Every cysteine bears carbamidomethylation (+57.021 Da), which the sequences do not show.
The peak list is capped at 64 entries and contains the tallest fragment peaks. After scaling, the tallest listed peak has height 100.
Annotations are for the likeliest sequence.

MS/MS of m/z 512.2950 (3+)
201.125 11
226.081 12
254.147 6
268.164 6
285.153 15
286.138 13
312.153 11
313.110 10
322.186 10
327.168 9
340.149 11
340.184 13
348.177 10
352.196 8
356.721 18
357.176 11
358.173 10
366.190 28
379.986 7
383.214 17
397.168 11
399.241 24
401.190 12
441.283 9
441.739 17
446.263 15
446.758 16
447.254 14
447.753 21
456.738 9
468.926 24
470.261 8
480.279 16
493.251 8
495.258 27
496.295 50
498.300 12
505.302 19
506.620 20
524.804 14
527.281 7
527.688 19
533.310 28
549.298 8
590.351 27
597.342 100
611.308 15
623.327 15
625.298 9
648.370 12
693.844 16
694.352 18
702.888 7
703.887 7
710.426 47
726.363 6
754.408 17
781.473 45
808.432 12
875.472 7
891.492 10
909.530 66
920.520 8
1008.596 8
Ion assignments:
383.21,y3 +HAR
496.30,y4 +I
597.34,y5 +T
710.43,y6 +L
781.47,y7 +A
909.53,y8 +Q
1008.60,y9 +V
533.31,y10++ +G
357.18,b3 +LQD
470.26,b4 +I
527.28,b5 +G
754.41,b7 +VQ
366.19,y3-NH3
446.26,y8-H2O++
446.76,y8-NH3++
524.80,y10-NH3++
702.89,y13-NH3++
340.15,b3-NH3
808.43,b8-NH3
920.52,b9-H2O
506.62,precursor-NH3+++
285.15,internal-GVQ
286.14,internal-DIG
322.19,internal-IHA
352.20,internal-TIH
Assignment: LQDIGVQALTIHAR 99%
Explained intensity: 53% | Bonds covered: 9 of 13

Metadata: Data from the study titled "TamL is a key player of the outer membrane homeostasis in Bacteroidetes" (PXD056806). The sample analysed here came from Flavobacterium johnsoniae. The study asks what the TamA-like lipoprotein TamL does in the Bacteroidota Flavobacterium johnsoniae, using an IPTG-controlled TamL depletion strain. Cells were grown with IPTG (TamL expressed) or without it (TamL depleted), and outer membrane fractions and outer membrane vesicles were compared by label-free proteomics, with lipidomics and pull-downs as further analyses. Experimental condition: medium: CYE medium. Digestion enzyme: trypsin. Run on timsTOF Pro.